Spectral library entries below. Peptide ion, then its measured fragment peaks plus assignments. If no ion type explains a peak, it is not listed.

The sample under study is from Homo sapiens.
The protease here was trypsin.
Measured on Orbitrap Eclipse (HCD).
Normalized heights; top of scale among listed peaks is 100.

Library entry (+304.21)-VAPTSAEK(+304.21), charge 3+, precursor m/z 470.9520
<pre>
159.076: 3 = internal-SA
173.091: 3 = internal-AE-CO
201.086: 2 = internal-AE
226.163: 3 = y1²⁺
281.679: 8 = y2-H2O²⁺
305.214: 14 = tag ion
376.287: 9 = a1
404.282: 44 = b1
447.324: 3 = a2
451.319: 43 = y1
475.318: 100 = b2
562.350: 9 = y2-H2O
580.361: 28 = y2
645.423: 2 = a4
651.398: 9 = y3
655.408: 11 = b4-H2O
673.418: 7 = b4
720.419: 2 = y4-H2O
732.455: 2 = a5
738.429: 7 = y4
742.439: 11 = b5-H2O
760.450: 4 = b5
839.476: 2 = y5
</pre>
Confidence: high, 99%

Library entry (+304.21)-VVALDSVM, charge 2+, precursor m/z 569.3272
<pre>
150.057: 7 = y1
157.133: 2 = internal-AL-CO
159.112: 5 = internal-SV-CO
175.071: 1 = internal-DS-CO
185.055: 4 = internal-DS-H2O
185.127: 3 = internal-AL
187.106: 2 = internal-SV
201.122: 1 = internal-LD-CO
203.065: 2 = internal-DS
229.117: 7 = internal-LD
249.125: 5 = y2
298.138: 9 = internal-LDS-H2O
300.154: 5 = internal-ALD
305.213: 7 = tag ion
316.149: 2 = internal-LDS
376.286: 7 = a1
399.222: 2 = internal-VALD
404.281: 29 = b1
475.354: 1 = a2
503.349: 42 = b2
546.392: 2 = a3
574.386: 100 = b3
659.474: 2 = a4
687.470: 22 = b4
802.496: 30 = b5
861.535: 3 = a6
871.518: 47 = b6-H2O
889.528: 18 = b6
970.586: 1 = b7-H2O
</pre>
Confidence: high, 99%

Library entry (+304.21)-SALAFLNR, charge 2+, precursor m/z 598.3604
<pre>
120.081: 43 = imm(F)
158.092: 13 = y1-NH3
175.119: 73 = y1
256.165: 14 = internal-ALA
272.135: 37 = y2-NH3
305.214: 25 = tag ion
385.219: 11 = y3-NH3
392.246: 24 = b1
463.285: 19 = b2
576.368: 41 = b3
589.845: 19 = p-NH3²⁺
647.405: 100 = b4
733.435: 13 = y6
794.473: 43 = b5
804.472: 21 = y7
907.555: 12 = b6
</pre>
Confidence: high, 99%

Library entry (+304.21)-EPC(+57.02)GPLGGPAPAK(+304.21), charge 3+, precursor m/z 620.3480
<pre>
141.102: 16 = internal-PA-CO
155.081: 11 = internal-GP
169.096: 12 = internal-PA
212.102: 13 = internal-GGP
226.118: 6 = internal-GPA
268.164: 5 = internal-GPL
305.213: 17 = tag ion
310.207: 81 = y3²⁺
315.111: 4 = internal-PC(+57.02)G
325.185: 5 = internal-GPLG
406.261: 7 = a1
434.255: 69 = b1
451.318: 100 = y1
522.355: 46 = y2
673.328: 5 = b3-H2O
690.444: 11 = y4
691.338: 21 = b3
730.348: 10 = b4-H2O
748.358: 97 = b4
787.497: 16 = y5
844.518: 7 = y6
901.538: 7 = y7
930.500: 10 = a6
958.495: 13 = b6
1015.515: 13 = b7
1072.536: 28 = b8
</pre>
Confidence: high, 99%